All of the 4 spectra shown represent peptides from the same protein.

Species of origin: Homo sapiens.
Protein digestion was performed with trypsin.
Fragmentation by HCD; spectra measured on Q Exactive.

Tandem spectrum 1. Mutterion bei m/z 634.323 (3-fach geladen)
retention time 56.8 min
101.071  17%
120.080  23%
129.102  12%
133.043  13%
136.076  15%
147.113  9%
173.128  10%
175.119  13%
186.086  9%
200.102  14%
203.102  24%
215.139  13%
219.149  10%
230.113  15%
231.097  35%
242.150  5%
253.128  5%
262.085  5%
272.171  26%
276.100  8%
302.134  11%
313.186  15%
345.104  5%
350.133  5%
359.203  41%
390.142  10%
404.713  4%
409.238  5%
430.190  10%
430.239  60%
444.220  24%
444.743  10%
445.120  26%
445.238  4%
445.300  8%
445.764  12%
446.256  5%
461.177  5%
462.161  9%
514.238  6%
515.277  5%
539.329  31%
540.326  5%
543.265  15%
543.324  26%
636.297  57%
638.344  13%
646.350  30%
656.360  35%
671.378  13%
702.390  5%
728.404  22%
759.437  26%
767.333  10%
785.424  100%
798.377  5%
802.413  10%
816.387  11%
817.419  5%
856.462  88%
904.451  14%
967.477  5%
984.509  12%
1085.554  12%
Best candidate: TEAQLLC(+57.02)TQAGGQLASPR, very high
Explained peaks: y8 785.424 | y9 856.462 | y4 430.239 | y3 359.203 | b6 656.360 | b2 231.097 | y5 543.324 | y2 272.171 | a2 203.102 | y7 728.404 | immonium Q 101.071 | TQ internal 230.113 | AQL internal 313.186 | AQ internal 200.102 | b6-H2O 638.344 | y6 671.378 | immonium C(cam) 133.043 | y1 175.119 | y10 984.509 | y11 1085.554 | b7 816.387 | b3 302.134 | C(+57.02)TQ internal 390.142 | b4 430.190 | GQ internal 186.086 | QL internal 242.150 | C(+57.02)TQA internal 461.177 | C(+57.02)T internal 262.085 | b7-H2O 798.377

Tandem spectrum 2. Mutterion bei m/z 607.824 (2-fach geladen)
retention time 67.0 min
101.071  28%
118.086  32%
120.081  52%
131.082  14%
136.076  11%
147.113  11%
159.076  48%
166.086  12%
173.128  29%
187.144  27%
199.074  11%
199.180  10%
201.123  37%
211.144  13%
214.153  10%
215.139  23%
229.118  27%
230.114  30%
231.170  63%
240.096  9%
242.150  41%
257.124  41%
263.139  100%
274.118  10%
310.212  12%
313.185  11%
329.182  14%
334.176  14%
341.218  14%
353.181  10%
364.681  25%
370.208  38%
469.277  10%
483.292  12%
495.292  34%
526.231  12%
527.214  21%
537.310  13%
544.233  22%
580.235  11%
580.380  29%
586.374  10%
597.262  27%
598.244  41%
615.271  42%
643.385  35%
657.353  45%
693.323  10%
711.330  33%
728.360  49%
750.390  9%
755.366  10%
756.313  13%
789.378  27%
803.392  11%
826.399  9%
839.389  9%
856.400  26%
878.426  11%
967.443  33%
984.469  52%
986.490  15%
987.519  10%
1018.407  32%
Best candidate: SAAENAALQQLV, very high
Explained peaks: y2 231.170 | b10 984.469 | b8 728.360 | b2 159.076 | b7 615.271 | NAA internal 257.124 | b7-NH3 598.244 | LQQ internal 370.208 | b10-NH3 967.443 | b8-NH3 711.330 | y1 118.086 | b3 230.114 | immonium Q 101.071 | b7-H2O 597.262 | b9 856.400 | b6 544.233 | b6-NH3 527.214 | a2 131.082 | y3-H2O 341.218 | LQQL internal 483.292 | b6-H2O 526.231 | ALQ internal 313.185 | y4-H2O 469.277 | b9-NH3 839.389

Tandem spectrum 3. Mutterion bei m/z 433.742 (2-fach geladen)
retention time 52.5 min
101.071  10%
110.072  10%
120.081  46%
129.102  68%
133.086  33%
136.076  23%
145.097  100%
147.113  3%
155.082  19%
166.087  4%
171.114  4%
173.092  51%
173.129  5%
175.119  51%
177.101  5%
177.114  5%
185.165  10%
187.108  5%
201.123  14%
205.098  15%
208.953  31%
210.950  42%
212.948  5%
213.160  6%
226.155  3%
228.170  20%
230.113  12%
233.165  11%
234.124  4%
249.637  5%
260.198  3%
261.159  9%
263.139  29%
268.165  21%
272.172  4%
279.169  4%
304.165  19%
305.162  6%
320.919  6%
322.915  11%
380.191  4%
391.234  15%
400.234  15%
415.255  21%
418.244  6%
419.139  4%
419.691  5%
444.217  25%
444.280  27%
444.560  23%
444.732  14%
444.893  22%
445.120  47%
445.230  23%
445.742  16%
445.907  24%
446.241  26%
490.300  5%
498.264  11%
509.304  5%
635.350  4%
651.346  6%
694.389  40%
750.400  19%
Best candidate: TAGFVKPF, very high
Explained peaks: a2 145.097 | b2 173.092 | immonium F 120.081 | y6 694.389 | y2 263.139 | b2-H2O 155.082 | GFV internal 304.165 | y3 391.234 | b3 230.113 | y4 490.300 | y1 166.087

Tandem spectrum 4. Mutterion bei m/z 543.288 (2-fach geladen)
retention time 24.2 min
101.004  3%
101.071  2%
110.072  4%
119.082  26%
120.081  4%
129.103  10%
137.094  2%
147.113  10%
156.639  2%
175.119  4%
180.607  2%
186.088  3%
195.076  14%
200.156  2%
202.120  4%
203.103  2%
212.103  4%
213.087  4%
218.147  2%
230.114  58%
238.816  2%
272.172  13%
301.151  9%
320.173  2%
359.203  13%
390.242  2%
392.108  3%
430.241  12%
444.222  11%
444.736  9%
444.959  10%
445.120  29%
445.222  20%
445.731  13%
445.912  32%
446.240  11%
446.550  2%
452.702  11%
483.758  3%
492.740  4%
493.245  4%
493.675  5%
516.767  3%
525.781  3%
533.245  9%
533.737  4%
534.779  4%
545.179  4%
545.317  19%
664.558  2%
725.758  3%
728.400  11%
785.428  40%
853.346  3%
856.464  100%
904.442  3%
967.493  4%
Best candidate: TQAGGQLASPR, very high
Explained peaks: y9 856.464 | b2 230.114 | y8 785.428 | y3 359.203 | y2 272.172 | y4 430.241 | y7 728.400 | b3 301.151 | y10-NH3 967.493 | a2 202.120 | y1 175.119 | b2-NH3 213.087 | b2-H2O 212.103 | prec-NH3^2 534.779 | GQ internal 186.088 | y10-H2O^2 483.758 | immonium Q 101.071

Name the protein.
Pulmonary surfactant-associated protein D (SFTPD, P35247).

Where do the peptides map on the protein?
TAGFVKPF (267-274), TEAQLLCTQAGGQLASPR (275-292), TQAGGQLASPR (282-292), SAAENAALQQLV (293-304).

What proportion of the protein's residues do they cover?
The peptides cover 38 of the 375 residues, i.e. 10%.